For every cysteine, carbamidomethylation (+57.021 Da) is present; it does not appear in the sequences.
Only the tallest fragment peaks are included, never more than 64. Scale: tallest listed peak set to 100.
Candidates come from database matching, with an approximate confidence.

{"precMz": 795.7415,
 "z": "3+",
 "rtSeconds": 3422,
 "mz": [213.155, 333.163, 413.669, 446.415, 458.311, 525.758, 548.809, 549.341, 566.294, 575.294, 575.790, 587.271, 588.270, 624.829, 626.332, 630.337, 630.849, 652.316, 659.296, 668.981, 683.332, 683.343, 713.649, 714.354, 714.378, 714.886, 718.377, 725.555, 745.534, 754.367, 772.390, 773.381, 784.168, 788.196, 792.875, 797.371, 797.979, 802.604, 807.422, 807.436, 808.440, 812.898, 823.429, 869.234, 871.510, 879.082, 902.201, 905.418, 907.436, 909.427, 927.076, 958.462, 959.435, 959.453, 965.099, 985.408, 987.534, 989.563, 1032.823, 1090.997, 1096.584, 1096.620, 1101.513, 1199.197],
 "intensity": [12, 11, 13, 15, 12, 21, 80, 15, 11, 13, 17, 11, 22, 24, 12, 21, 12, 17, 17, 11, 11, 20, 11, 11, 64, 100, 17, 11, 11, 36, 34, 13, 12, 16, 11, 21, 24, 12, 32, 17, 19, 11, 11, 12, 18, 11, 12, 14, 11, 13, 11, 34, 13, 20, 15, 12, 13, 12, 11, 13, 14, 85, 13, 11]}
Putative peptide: EQSTAAIAWPAYPQDQGLGIIR
Confidence in the match: 0.90
Modifications: none | Chemical formula: C107H165N29O33 | Calculated monoisotopic mass: 2384.2125 Da | Precursor error: -4.1 ppm | Intensity explained: 36% | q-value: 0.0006 | Protein's organism: Candidatus Lokiarchaeum | Observed mass: 2384.203 Da | Order not fixed by the main ion series: E1-A6, I7-A8, P10-A11, P13-Q14, D15-L18, G19-R22
Assigned peaks: 458.311 = y4; 871.510 = y8; 1096.620 = y10; 548.809 = y10(2+); 630.337 = y11(2+); 714.378 = y13(2+); 807.422 = y14(2+); 588.270 = b6; 772.390 = b8; 958.462 = b9; 683.332 = b7-H2O; 754.367 = b8-H2O

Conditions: Organism(s): Candidatus Lokiarchaeum ossiferum. Experimental condition: material: formaldehyde-crosslinked cell lysate; treatment: anti-Lokiactin antibody pull-down; extract: immunoprecipitation, on-bead digest. The sample was digested using trypsin. Instrument = timsTOF HT.